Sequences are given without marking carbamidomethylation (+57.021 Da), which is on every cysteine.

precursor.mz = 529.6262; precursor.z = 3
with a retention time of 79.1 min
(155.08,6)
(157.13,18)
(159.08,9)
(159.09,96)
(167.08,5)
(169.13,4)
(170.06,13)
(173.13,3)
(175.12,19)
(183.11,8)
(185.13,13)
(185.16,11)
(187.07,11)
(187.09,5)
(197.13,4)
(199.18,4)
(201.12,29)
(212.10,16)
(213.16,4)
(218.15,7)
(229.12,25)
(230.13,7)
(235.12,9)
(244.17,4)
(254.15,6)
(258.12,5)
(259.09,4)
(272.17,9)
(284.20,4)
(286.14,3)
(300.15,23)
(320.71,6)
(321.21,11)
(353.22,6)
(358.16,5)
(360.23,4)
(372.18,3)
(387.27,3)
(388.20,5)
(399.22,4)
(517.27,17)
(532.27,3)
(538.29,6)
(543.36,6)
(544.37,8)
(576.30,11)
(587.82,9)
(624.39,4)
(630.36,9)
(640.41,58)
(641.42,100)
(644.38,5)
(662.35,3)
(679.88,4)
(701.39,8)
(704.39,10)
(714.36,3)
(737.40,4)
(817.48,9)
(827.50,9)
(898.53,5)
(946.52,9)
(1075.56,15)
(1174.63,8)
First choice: IDALVEELKSEAAAK 99%
PTMs: none
Theoretical neutral mass: 1585.8563 Da
Mass error: +0.3 ppm
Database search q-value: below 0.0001
Order not shown by the fragments: S10-E11, A14-K15
Interpreted peaks: 201.12 (a2); 218.15 (y2); 229.12 (b2); 284.20 (internal-ALV); 300.15 (b3); 358.16 (internal-VEE); 360.23 (y4); 372.18 (internal-EEL); 399.22 (internal-DALV); 538.29 (y10(2+)); 576.30 (y6); 587.82 (y11(2+)); 679.88 (y13(2+)); 704.39 (y7); 737.40 (y14(2+)); 817.48 (y8); 946.52 (y9); 1075.56 (y10); 1174.63 (y11)

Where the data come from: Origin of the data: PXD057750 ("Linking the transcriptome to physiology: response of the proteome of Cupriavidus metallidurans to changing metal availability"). The biological source of the sample is Cupriavidus metallidurans CH34. Conditions of this sample: medium: Tris-buffered mineral salt medium with sodium gluconate. Digestion: trypsin. MS/MS on Orbitrap Exploris 480, fragmentation by HCD.